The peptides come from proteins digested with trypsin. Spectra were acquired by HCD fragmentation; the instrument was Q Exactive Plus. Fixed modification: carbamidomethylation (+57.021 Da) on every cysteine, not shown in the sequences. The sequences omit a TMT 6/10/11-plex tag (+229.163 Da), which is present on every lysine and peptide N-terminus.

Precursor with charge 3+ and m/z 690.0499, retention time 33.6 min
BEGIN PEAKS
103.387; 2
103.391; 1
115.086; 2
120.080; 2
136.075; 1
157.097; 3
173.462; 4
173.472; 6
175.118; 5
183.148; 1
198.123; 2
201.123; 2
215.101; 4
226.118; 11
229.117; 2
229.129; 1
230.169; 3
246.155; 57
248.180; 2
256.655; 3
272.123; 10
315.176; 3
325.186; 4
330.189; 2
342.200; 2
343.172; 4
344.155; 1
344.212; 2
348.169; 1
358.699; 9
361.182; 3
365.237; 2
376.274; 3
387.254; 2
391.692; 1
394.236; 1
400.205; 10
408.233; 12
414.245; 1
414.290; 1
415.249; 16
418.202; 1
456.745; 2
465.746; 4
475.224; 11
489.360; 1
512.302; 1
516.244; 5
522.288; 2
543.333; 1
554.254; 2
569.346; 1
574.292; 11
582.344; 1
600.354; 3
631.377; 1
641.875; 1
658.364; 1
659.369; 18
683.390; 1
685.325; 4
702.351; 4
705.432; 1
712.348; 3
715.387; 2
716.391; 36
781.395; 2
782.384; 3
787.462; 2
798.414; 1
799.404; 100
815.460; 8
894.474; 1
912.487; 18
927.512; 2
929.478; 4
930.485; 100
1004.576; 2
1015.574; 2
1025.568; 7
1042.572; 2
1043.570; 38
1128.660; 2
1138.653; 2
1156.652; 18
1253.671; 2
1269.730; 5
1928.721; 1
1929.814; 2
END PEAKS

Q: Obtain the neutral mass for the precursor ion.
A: The expression (m/z − 1.00728) × 3 evaluates to 2067.128 Da.

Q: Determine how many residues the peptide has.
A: Residues: 18.

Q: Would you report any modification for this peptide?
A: Yes, as follows: deamidation on N16.

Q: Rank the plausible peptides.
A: NAPFGVDLLLPQVGGN[Deamidated]AR - 99%

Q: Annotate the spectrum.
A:
- y(1), 175.118
- y(2), 246.155
- y(3), 361.182
- y(4), 418.202
- y(5), 475.224
- y(6), 574.292
- y(7), 702.351
- y(8), 799.404
- y(8)++, 400.205
- y(9), 912.487
- y(9)++, 456.745
- y(10), 1025.568
- y(11), 1138.653
- y(12), 1253.671
- b(1), 344.212
- b(2), 415.249
- b(3), 512.302
- b(4), 659.369
- b(5), 716.391
- b(6), 815.460
- b(7), 930.485
- b(8), 1043.570
- b(9), 1156.652
- b(10), 1269.730
- y(2)-NH3, 229.129
- y(3)-H2O, 343.172
- y(3)-NH3, 344.155
- y(7)-NH3, 685.325
- y(8)-NH3, 782.384
- y(8)-NH3++, 391.692
- a(2), 387.254
- a(4), 631.377
- a(6), 787.462
- a(8), 1015.574
- a(9), 1128.660
- int(GV), 157.097
- int(PQ-CO), 198.123
- int(DL-CO), 201.123
- int(VD), 215.101
- int(PQ), 226.118
- int(DL), 229.117
- int(GVD), 272.123
- int(PQV), 325.186
- int(DLL), 342.200
- int(PFGVD), 516.244
- int(PQVGGN[Deamidated]), 554.254
- immonium F, 120.080
- cleaved tag, 230.169

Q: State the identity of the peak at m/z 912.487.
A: For m/z 912.487, the assignment is y(9): the last 9 residues (LPQVGGNAR), charge 1+.

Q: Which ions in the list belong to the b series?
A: b1, b2, b3, b4, b5, b6, b7, b8, b9 and b10.